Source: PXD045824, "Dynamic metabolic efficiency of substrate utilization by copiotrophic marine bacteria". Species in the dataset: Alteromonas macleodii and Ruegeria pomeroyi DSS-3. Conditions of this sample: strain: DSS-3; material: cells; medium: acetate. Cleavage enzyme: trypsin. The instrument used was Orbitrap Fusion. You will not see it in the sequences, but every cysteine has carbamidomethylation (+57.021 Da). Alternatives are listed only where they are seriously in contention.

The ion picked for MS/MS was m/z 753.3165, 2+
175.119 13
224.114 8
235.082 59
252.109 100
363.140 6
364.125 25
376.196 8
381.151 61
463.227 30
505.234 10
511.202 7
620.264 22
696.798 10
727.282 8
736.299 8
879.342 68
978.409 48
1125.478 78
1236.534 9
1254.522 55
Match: NHEFVGSDDENSR, high
Calculated monoisotopic mass: 1504.6179 Da
Backbone bonds with an ion: 8 of 12
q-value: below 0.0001
Source protein: Transcriptional regulator, LysR family (SPO3240, Q5LNG5)
Protein's organism: Ruegeria pomeroyi
Precursor neutral mass: 1504.618 Da
Residues whose order the peaks leave open: N1-H2, G6-D8, N11-S12
Ion assignments: 175.119 is y(1), 224.114 is a(2), 235.082 is b(2)-NH3, 252.109 is b(2), 363.140 is b(3)-H2O, 364.125 is b(3)-NH3, 376.196 is y(3), 381.151 is b(3), 505.234 is y(4), 620.264 is y(5), 879.342 is y(8), 978.409 is y(9), 1125.478 is y(10), 1254.522 is y(11)